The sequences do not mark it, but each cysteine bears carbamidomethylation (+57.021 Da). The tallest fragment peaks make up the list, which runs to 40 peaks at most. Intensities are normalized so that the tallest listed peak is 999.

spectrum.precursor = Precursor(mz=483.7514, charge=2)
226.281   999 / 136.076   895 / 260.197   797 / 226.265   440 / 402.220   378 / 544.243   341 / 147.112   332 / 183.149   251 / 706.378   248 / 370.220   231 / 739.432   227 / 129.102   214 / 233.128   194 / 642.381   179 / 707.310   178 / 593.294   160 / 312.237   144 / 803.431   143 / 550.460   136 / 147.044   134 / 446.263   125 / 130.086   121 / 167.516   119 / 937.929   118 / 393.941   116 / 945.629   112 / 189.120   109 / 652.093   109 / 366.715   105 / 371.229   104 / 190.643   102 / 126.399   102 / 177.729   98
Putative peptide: YPLM[Oxidation]ADLK
Confidence in the match: 99%
Alternatives: nothing close
PTMs: oxidation on M4
Calculated monoisotopic mass: 965.4892 Da
Precursor error: -1.0 ppm
Matched intensity: 59%
Marked peaks: 147.112 (y1), 260.197 (y2), 446.263 (y4), 593.294 (y5), 706.378 (y6), 803.431 (y7), 402.220 (y7^2), 707.310 (b6), 129.102 (y1-18), 130.086 (y1-17), 642.381 (y6-64), 739.432 (y7-64), 370.220 (y7-64^2), 233.128 (a2), 544.243 (internal PLM[Oxidation]AD), 136.076 (Y immonium)

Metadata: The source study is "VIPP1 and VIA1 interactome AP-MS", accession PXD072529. The study covers Synechocystis sp. PCC 6803 and Chlamydomonas reinhardtii. Recorded for this sample: extract: co-immunoprecipitation eluate, in-gel trypsin digest. Proteins were cut into peptides with trypsin. How were the ions fragmented? By HCD.